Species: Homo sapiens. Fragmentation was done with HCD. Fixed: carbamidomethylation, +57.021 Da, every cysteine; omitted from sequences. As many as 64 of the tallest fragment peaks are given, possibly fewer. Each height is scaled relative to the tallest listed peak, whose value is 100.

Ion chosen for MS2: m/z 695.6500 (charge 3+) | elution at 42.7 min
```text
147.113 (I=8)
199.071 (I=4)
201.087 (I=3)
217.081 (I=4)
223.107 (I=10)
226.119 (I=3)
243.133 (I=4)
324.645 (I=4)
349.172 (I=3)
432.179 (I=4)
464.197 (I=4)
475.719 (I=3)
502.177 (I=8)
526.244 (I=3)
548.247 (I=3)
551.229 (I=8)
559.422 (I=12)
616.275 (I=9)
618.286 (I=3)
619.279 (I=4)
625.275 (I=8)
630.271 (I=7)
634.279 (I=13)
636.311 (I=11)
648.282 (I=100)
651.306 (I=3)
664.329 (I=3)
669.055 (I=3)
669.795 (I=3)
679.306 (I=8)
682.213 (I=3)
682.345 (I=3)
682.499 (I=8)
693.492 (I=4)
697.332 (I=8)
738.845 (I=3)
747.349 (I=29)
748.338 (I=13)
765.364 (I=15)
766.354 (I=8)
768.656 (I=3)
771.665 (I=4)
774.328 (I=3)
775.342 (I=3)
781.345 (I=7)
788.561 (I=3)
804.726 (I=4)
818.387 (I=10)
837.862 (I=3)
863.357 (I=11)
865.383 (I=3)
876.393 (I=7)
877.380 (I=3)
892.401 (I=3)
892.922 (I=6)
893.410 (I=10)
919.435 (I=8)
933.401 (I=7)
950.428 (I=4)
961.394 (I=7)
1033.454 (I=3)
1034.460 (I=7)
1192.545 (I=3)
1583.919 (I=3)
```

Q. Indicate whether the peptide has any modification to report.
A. No reportable modification.

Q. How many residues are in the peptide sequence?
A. It contains 21 residues.

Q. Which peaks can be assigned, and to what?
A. 147.113: y1, 199.071: int TD-18, 201.087: int AE, 217.081: int TD, 226.119: int PQ, 324.645: y6^2, 349.172: y3, 464.197: y4, 502.177: int PSDSD, 548.247: b6-17, 551.229: y5, 619.279: b7-17, 630.271: y6-18, 636.311: b7, 648.282: y6, 747.349: y7, 818.387: y8, 876.393: b9-17, 893.410: b9, 919.435: y9, 933.401: b10-17, 950.428: b10, 1034.460: y10

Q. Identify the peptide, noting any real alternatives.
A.
#1 NPGPQAAEQGTDTAVPSDSDK, high, 99%

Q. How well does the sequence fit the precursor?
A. With a calculated m/z of 695.6504, the error comes to -0.6 ppm.

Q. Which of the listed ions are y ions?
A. y1, y3, y4, y5, y6, y7, y8, y9 and y10.